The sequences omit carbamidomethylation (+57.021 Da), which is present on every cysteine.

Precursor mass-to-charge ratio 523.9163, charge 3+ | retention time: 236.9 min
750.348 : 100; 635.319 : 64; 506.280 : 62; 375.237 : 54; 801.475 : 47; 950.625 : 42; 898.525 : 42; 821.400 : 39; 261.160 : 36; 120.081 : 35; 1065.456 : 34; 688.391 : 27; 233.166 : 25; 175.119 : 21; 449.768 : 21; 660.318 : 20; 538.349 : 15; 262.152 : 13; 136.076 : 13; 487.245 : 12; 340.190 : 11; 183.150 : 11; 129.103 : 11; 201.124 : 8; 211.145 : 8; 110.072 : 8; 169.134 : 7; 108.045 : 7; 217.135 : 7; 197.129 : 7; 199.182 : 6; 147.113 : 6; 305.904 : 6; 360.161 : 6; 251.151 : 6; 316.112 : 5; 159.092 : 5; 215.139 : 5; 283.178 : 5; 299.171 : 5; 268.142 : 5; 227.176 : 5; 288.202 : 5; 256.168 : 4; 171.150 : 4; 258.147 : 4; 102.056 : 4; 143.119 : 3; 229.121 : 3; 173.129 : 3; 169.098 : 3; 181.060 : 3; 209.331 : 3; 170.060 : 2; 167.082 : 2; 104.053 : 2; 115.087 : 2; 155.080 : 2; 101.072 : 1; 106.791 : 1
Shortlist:
1. LFIMDEADEMLSR [0.99]
PTMs: none | Elemental formula: C67H108N16O23S2 | Share of listed intensity explained: 51% | Backbone bonds with an ion: 8 of 12 | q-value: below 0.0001 | Source protein: RNA helicase (BN1205_001330, A0A0F7VFL4) | Protein positions: 184-196 | Taxon: Toxoplasma gondii | Residues the ladder does not order: L1-F2, I3-M4, D5-A7
Annotated peaks: imm E (102.056) | imm M (104.053) | imm F (120.081) | int. LS-CO (173.129) | y1 (175.119) | int. LS (201.124) | a2 (233.166) | b2 (261.160) | y2 (262.152) | int. IMD (360.161) | y3 (375.237) | y4 (506.280) | y5 (635.319) | y6 (750.348) | y9 (1065.456)

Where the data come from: The study's record names Homo sapiens and Toxoplasma gondii RH. Protein digestion was performed with trypsin. Instrument: Q Exactive HF.